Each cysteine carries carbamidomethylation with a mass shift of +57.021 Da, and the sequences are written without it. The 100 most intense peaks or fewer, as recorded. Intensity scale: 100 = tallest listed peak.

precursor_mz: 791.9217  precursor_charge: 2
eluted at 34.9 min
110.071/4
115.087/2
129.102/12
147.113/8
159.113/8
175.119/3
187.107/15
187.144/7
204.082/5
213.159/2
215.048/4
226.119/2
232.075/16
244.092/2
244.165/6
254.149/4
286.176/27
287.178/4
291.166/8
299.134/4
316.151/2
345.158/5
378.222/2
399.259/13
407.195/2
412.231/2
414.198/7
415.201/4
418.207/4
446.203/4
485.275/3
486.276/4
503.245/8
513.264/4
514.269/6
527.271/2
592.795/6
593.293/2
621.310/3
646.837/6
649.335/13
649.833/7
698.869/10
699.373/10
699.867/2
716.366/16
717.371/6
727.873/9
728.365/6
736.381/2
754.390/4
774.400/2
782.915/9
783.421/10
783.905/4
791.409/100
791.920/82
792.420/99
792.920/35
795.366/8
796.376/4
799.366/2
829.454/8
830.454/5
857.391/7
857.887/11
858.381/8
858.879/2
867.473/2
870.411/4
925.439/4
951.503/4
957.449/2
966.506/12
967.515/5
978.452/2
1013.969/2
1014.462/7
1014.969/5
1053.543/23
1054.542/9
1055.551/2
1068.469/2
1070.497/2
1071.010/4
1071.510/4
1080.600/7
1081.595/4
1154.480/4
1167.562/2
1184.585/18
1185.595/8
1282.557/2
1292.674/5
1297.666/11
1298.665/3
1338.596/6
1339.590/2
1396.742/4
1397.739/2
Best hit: SVVLMSHLGRPDGSK
Confidence in the match: 0.99
Molecular formula: C67H115N21O21S
Monoisotopic mass: 1581.8297 Da
Matched intensity: 63%
Bond coverage: 10 of 14
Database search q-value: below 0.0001
Protein's organism: Nasonia vitripennis
Precursor neutral mass: 1581.829 Da
Order not shown by the fragments: S1-V2, G9-R10, P11-D12, G13-S14
Assignments: y1 at 147.113, y3 at 291.166, y5 at 503.245, y7 at 716.366, y8 at 829.454, y9 at 966.506, y10 at 1053.543, y10^2 at 527.271, y11 at 1184.585, y11^2 at 592.795, y12 at 1297.666, y12^2 at 649.335, y13 at 1396.742, y13^2 at 698.869, b2 at 187.107, b3 at 286.176, b4 at 399.259, b7 at 754.390, b8 at 867.473, b10 at 1080.600, b12 at 1292.674, b12^2 at 646.837, y1-H2O at 129.102, y11-NH3 at 1167.562, b7-H2O at 736.381, a2 at 159.113, parent-H2O^2 at 782.915, parent^2 at 791.920, int(VL) at 213.159, imm. H at 110.071, b3 iso1 at 287.178, y11^2 iso1 at 593.293, y12^2 iso1 at 649.833, y13^2 iso1 at 699.373, y7 iso1 at 717.371, parent-H2O^2 iso1 at 783.421, parent^2 iso1 at 792.420, parent^2 iso2 at 792.920, y8 iso1 at 830.454, y9 iso1 at 967.515, y10 iso1 at 1054.542, y10 iso2 at 1055.551, b10 iso1 at 1081.595, y11 iso1 at 1185.595, y12 iso1 at 1298.665, y13 iso1 at 1397.739
Probable co-eluting peptide: ACIAAQTHHVDVSGEPQYMEK, charge 3, m/z 791.03; its peaks: b2 at 232.075, b3 at 345.158, y3 at 407.195, y6 at 795.366, y9 at 1068.469, y11 at 1282.557

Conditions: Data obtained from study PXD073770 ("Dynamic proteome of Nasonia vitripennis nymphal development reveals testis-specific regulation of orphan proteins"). The sample comes from Nasonia vitripennis. Digest: trypsin. Instrument used: Q Exactive HF.